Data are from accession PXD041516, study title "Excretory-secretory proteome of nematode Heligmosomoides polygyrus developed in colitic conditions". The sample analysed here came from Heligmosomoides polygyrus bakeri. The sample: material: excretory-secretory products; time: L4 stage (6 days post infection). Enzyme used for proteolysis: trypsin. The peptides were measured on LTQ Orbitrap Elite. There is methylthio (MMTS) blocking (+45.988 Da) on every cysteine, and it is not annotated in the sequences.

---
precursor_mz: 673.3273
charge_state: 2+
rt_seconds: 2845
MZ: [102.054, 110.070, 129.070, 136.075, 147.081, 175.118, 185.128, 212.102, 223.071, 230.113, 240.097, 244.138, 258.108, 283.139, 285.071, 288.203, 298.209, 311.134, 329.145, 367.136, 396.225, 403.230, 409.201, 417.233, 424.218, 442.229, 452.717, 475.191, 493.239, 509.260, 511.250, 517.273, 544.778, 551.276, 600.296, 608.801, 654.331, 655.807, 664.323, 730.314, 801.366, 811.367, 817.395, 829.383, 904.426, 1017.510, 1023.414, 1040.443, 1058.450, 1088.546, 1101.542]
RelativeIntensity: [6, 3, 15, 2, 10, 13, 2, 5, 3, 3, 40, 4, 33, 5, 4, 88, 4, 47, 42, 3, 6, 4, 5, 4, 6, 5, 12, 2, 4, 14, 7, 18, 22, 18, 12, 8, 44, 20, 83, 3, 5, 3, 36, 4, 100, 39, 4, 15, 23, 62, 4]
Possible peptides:
1. EQALSYHNDLR - 0.99
PTMs: none; Molecular formula: C57H88N18O20; Calculated monoisotopic mass: 1344.6422 Da; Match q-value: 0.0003; From protein: Venom allergen/ancylostoma secreted protein-like 14 (G4XWY2); Protein positions: 33-43; Precursor neutral mass: 1344.640 Da
Marked peaks:
  102.05 a1
  110.07 Imm-H
  136.08 Imm-Y
  175.12 y1
  185.13 int AL
  230.11 a2
  240.10 b2-H2O
  258.11 b2
  288.20 y2
  311.13 b3-H2O
  329.15 b3
  367.14 int HND
  403.23 y3
  409.20 y6^2+
  424.22 b4-H2O
  442.23 b4
  452.72 y7^2+
  509.26 y8^2+
  511.25 b5-H2O
  517.27 y4
  544.78 y9^2+
  600.30 y10-NH3^2+
  608.80 y10^2+
  654.33 y5
  664.32 precursor-H2O^2+
  811.37 b7-H2O
  817.40 y6
  829.38 b7
  904.43 y7
  1017.51 y8
  1040.44 b9-H2O
  1058.45 b9
  1088.55 y9